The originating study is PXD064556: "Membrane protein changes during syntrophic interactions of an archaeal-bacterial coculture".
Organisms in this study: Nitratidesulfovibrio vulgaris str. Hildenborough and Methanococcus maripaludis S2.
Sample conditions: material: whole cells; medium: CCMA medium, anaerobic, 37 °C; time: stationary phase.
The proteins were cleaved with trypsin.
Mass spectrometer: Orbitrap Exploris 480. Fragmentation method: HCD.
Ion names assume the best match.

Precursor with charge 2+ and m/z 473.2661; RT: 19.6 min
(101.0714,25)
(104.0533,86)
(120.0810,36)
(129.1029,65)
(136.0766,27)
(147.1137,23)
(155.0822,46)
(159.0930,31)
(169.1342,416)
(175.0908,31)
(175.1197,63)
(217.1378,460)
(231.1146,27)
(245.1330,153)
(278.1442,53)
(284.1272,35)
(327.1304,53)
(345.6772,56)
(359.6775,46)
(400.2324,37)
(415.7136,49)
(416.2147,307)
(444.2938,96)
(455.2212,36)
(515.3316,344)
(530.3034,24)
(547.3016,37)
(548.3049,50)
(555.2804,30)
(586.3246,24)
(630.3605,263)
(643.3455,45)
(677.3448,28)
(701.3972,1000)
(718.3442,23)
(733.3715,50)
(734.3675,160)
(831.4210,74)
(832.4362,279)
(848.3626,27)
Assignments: 175.1197 [y1], 444.2938 [y4], 515.3316 [y5], 630.3605 [y6], 701.3972 [y7], 832.4362 [y8], 245.1330 [b2], 217.1378 [a2], 104.0533 [imm(M)]
First choice: LMADAGIVR (firm, 99%)
Elemental formula: C40H72N12O12S
Precursor mass error: +6.7 ppm
Matched intensity: 58%
Bond coverage: 6 of 8